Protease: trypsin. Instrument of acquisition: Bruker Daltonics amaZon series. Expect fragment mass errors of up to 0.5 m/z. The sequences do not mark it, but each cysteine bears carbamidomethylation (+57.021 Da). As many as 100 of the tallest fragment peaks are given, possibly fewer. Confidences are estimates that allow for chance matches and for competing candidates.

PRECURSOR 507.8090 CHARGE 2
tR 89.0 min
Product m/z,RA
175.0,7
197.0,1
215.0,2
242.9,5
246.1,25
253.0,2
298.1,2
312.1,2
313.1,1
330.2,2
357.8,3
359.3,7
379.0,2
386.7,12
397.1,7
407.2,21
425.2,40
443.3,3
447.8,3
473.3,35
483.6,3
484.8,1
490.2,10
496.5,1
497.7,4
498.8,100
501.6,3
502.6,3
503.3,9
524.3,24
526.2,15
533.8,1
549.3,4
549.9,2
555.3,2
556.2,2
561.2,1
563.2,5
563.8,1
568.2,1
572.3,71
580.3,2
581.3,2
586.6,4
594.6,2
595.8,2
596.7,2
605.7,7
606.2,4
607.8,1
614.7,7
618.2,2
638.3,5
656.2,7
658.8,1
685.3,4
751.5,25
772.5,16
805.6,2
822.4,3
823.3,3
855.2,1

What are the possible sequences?
EISIVNIAR (99%)

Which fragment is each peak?
y1 175.0
a2 215.0
y2 246.1
b3-H2O 312.1
b3 330.2
y3 359.3
y7++ 386.7
b4-H2O 425.2
y4 473.3
precursor-H2O++ 498.8
b5-H2O 524.3
y5 572.3
b6-H2O 638.3
b6 656.2
y6 685.3
b7-H2O 751.5
y7 772.5
b8-H2O 822.4
b8-NH3 823.3